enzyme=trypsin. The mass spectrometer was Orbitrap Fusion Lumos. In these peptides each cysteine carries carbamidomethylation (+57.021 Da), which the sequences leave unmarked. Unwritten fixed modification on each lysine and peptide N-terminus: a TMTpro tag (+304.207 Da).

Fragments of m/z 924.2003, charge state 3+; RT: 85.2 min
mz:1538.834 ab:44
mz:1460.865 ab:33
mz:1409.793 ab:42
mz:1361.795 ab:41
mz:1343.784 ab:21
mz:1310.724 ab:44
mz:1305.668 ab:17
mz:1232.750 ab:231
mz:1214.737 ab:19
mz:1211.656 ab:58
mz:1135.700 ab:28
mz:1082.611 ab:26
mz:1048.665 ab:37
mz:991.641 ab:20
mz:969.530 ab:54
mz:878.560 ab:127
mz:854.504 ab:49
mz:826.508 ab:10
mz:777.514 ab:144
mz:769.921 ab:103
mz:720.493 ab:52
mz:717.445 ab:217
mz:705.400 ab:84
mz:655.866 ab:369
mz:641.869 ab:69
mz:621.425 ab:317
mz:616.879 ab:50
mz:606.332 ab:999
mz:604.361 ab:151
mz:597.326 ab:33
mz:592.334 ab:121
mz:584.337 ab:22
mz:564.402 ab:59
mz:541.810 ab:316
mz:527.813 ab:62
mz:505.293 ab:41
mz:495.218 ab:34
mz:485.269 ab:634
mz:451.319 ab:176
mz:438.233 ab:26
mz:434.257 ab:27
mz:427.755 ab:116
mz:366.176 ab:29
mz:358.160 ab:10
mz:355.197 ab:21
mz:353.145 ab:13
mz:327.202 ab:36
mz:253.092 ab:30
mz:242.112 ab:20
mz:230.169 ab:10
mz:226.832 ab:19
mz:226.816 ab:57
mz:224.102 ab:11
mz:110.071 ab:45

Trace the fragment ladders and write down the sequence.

The 3+ precursor at m/z 924.2003 corresponds to a neutral mass of 2769.579 Da.

Reading from the C-terminal end, the y series starts at water plus a proton (19.018):
y1 451.319: +432.301 = K(+304.21)
y2 564.402: +113.083 = L/I
y3 621.425: +57.023 = G
y4 720.493: +99.068 = V
y5 777.514: +57.021 = G
y6 878.560: +101.046 = T
y7 991.641: +113.081 = L/I
y8 1048.665: +57.024 = G
y9 1135.700: +87.035 = S
y10 1232.750: +97.050 = P
y11 1361.795: +129.045 = E
y12 1460.865: +99.070 = V
From the final y ion to the full peptide (MH+): 1309.72 = a stretch of undetermined residues

b fragments, read from the N-terminus, starting with one proton (1.007):
b1 434.257: +433.250 = E with the terminal +304.21
b2 505.293: +71.036 = A
b3 604.361: +99.068 = V
b4 717.445: +113.084 = L/I
b5 854.504: +137.059 = H
b6 969.530: +115.026 = D
b7 1082.611: +113.081 = L/I
b8 1211.656: +129.045 = E
b9 1310.724: +99.068 = V
b10 1409.793: +99.069 = V
b11 1538.834: +129.041 = E

The peptide assignment is EAVLHDLEVVEPSGLTGVGLK, for which the calculated mass is 2769.577 Da. These steps cannot tell L from I.

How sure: 0.99
Peak labels: {"110.071": "immonium H", "224.102": "internal PSG-H2O", "242.112": "internal PSG", "253.092": "internal HD", "327.202": "internal GVGL", "355.197": "internal PSGL", "358.160": "internal DLE", "366.176": "internal LHD", "427.755": "b5++", "434.257": "b1+", "451.319": "y1+", "485.269": "b6++", "495.218": "internal HDLE", "505.293": "b2+", "541.810": "b7++", "564.402": "y2+", "597.326": "b8-H2O++", "604.361": "b3+", "606.332": "b8++", "616.879": "y10++", "621.425": "y3+", "655.866": "b9++", "705.400": "b10++", "717.445": "b4+", "720.493": "y4+", "769.921": "b11++", "777.514": "y5+", "826.508": "a5+", "854.504": "b5+", "878.560": "y6+", "969.530": "b6+", "991.641": "y7+", "1048.665": "y8+", "1082.611": "b7+", "1135.700": "y9+", "1211.656": "b8+", "1214.737": "y10-H2O+", "1232.750": "y10+", "1310.724": "b9+", "1343.784": "y11-H2O+", "1361.795": "y11+", "1409.793": "b10+", "1460.865": "y12+", "1538.834": "b11+"}